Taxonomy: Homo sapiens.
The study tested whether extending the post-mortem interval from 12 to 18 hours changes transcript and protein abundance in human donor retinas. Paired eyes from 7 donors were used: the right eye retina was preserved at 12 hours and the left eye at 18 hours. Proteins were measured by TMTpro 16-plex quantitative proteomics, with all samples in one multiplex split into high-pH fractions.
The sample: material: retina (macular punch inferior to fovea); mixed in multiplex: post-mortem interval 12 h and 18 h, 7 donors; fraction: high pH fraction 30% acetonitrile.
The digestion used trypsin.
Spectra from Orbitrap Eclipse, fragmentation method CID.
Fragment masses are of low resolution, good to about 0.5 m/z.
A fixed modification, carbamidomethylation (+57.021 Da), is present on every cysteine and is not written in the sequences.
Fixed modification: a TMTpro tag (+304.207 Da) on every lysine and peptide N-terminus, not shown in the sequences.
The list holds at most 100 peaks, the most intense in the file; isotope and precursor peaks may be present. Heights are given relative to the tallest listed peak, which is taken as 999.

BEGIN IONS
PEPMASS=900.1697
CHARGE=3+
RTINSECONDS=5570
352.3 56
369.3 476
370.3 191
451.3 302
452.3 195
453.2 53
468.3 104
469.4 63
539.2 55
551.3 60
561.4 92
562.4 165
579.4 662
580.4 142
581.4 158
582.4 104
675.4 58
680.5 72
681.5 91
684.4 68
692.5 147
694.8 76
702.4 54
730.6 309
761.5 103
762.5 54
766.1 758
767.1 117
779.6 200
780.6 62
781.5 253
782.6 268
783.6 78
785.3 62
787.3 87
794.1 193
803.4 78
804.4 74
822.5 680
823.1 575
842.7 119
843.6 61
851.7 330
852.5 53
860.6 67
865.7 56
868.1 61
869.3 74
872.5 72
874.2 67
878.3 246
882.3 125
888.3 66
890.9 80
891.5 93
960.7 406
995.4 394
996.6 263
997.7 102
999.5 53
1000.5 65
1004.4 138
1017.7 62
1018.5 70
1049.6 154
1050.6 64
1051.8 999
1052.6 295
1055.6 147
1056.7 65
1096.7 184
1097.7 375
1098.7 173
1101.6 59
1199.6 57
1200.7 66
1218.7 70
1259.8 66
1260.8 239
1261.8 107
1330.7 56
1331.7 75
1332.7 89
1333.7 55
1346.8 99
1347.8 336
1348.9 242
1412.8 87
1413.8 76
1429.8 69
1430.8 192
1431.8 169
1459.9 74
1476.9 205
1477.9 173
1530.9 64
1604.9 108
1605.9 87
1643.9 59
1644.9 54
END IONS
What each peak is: [(451.3, "y1"), (579.4, "y2"), (692.5, "y3"), (779.6, "y4"), (1055.6, "y6"), (761.5, "b4"), (1049.6, "b7"), (694.8, "b10++"), (1459.9, "b11"), (730.6, "b11++"), (1530.9, "b12"), (766.1, "b12++"), (1643.9, "b13"), (822.5, "b13++"), (960.7, "b15++"), (1004.4, "b16++"), (561.4, "y2-H2O"), (562.4, "y2-NH3"), (675.4, "y3-NH3"), (891.5, "y5-NH3"), (995.4, "b16-H2O++"), (1051.8, "b17-H2O++"), (580.4, "y2 isotope"), (780.6, "y4 isotope"), (1050.6, "b7 isotope"), (1056.7, "y6 isotope"), (1644.9, "b13 isotope")]
Suggested sequence: QSQISSNPELAAIFESIQK
Match probability: 90%
Alternative assignments: nothing close
PTMs: only the fixed ones; Formula: C107[13C]14H198N26[15N]4O38; Precursor error: +1.4 ppm; Matched intensity: 40%; Backbone bonds with an ion: 10 of 18; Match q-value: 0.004; Precursor neutral mass: 2697.487 Da; Peptide ends: one end was not made by the enzyme